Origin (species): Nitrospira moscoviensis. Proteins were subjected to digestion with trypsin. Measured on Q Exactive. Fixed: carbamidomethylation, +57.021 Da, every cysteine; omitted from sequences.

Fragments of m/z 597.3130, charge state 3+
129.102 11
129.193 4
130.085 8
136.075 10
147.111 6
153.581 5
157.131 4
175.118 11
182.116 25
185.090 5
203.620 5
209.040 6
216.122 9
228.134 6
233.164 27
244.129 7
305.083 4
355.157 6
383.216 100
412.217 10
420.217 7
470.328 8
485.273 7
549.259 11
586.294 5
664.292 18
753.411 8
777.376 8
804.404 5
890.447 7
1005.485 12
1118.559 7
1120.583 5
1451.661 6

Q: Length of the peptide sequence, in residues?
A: 16 amino acid residues.

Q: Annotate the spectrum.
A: 175.118 y1, 420.217 y4, 549.259 y5, 664.292 y6, 777.376 y7, 890.447 y8, 1005.485 y9, 1118.559 y10, 586.294 y11-H2O 2+, 233.164 a2, 412.217 int(PDKA)

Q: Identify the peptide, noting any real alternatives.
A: FLPDKAIDLIDETGSR
Confidence in the match: 99%
Also possible: none close

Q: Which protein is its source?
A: Negative regulator of genetic competence ClpC/MecB (clpC, A0A0K2GD33), residues 383 to 398.

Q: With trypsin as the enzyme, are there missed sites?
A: The chain stayed uncut after K5, which makes 1.